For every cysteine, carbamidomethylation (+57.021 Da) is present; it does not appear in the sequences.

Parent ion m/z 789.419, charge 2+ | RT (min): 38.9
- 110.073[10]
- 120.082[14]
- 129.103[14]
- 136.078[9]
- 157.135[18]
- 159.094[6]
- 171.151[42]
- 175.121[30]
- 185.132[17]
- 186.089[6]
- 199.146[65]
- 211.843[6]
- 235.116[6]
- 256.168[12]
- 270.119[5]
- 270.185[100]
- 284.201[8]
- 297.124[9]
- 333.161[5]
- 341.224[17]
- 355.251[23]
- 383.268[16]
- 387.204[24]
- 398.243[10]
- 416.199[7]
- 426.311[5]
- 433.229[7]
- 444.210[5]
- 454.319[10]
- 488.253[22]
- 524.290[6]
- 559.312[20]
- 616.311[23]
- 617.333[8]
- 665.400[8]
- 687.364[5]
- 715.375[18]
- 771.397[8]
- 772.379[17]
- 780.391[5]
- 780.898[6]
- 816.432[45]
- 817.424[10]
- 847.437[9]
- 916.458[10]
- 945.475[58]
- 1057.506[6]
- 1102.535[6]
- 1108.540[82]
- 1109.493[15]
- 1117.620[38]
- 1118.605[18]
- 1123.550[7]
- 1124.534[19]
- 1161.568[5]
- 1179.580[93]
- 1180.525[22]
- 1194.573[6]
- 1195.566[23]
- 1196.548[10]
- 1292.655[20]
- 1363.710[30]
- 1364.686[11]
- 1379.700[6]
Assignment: GQAGFPGGPGSPGLPGPK, weak
Measured neutral mass: 1576.823 Da
Annotated peaks:
y4: 398.243
y7 +PGL: 665.400
y13: 1117.620
y13++: 559.312
b2 +GQ: 186.089
y1-H2O: 129.103
b4-NH3: 297.124
prec-H2O++: 780.391
prec-NH3++: 780.898
imm F: 120.082

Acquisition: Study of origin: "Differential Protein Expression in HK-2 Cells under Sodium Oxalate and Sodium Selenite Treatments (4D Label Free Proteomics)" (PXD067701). The analysed material came from Homo sapiens. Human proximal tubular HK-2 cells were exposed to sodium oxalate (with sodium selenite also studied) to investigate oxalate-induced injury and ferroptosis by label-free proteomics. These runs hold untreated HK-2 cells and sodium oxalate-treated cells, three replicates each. Sample details: strain: HK-2; material: cells. Protein cleavage by trypsin. Peptides were fragmented with HCD and the spectra were recorded on Q Exactive.